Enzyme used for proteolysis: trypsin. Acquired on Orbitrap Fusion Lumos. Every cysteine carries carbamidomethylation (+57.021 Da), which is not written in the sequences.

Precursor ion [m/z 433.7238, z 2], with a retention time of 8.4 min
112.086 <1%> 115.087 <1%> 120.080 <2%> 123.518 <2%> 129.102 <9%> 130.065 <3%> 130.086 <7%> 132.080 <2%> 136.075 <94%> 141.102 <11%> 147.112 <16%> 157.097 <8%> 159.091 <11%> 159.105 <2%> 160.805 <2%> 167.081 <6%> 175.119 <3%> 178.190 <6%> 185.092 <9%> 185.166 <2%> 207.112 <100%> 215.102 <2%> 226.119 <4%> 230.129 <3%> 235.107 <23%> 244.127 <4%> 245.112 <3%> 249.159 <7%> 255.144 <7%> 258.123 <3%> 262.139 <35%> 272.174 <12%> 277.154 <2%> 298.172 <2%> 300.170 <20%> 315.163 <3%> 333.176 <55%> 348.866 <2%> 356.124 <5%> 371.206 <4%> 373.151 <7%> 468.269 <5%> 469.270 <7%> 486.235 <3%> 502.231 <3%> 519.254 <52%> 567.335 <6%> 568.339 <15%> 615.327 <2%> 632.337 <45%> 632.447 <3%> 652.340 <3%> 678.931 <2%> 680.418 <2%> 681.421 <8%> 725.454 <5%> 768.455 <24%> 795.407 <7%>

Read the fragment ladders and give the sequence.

The precursor ion at m/z 433.7238 carries charge 2+, so its neutral mass is 865.433 Da.

y-ion series, C-terminus onward, starting at 19.018 (water plus a proton):
y1 147.112: +128.094 = K
y2 262.139: +115.027 = D
y3 333.176: +71.037 = A
y4 519.254: +186.078 = W
y5 632.337: +113.083 = L/I
y6 795.407: +163.070 = Y
Last y ion to whole peptide (MH+): 71.03 = A

The peptide assignment is AYLWADK, for which the calculated mass is 865.433 Da. The mass differences alone cannot distinguish L from I.

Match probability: 0.99
Fragment ions: [(147.112, "y1"), (262.139, "y2"), (333.176, "y3"), (519.254, "y4"), (632.337, "y5"), (795.407, "y6"), (235.107, "b2"), (129.102, "y1-H2O"), (130.086, "y1-NH3"), (244.127, "y2-H2O"), (245.112, "y2-NH3"), (315.163, "y3-H2O"), (502.231, "y4-NH3"), (207.112, "a2"), (230.129, "int(WA-CO)"), (249.159, "int(YL-CO)"), (258.123, "int(WA)"), (272.174, "int(LW-CO)"), (277.154, "int(YL)"), (300.170, "int(LW)"), (371.206, "int(LWA)"), (373.151, "int(WAD)"), (486.235, "int(LWAD)"), (136.075, "imm. Y"), (159.091, "imm. W")]